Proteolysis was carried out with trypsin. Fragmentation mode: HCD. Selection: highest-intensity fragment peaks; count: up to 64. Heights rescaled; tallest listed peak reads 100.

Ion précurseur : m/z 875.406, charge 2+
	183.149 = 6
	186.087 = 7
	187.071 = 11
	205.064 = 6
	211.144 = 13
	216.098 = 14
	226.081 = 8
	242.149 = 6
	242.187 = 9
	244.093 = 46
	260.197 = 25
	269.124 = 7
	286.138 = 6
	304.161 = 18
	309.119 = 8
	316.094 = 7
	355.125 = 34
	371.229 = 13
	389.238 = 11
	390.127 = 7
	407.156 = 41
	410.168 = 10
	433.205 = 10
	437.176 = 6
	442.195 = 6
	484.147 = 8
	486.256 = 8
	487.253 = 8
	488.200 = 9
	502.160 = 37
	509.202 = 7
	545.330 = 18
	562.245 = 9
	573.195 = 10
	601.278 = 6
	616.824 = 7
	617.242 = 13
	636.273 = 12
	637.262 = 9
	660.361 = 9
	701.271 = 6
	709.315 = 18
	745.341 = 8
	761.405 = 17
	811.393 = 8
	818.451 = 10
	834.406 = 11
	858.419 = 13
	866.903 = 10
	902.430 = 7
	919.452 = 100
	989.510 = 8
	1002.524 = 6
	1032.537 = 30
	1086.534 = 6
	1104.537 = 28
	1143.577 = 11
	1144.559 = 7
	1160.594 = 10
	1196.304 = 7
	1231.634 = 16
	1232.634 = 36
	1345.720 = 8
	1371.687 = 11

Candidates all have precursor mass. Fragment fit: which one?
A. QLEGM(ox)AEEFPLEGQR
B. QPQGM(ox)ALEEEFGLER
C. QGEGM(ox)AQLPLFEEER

Option C, QGEGM(ox)AQLPLFEEER. Per candidate, the matched b and y ions number 3 for A, 2 for B and 9 for C.

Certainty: 99%
Peak identities: 919.452 -> y7; 244.093 -> GEG internal; 502.160 -> b5-NH3; 355.125 -> b4-NH3; 1032.537 -> y8; 709.315 -> y5; 304.161 -> y2; 1231.634 -> y10; 1143.577 -> y9-NH3; 1371.687 -> y12-CH4SO; 1160.594 -> y9; 433.205 -> y3; 573.195 -> b6-NH3; 866.903 -> p-NH3²⁺; 562.245 -> y4; 745.341 -> PLFEEE internal; 226.081 -> GEG-H2O internal; 487.253 -> PLFE internal; 186.087 -> b2; 902.430 -> y7-NH3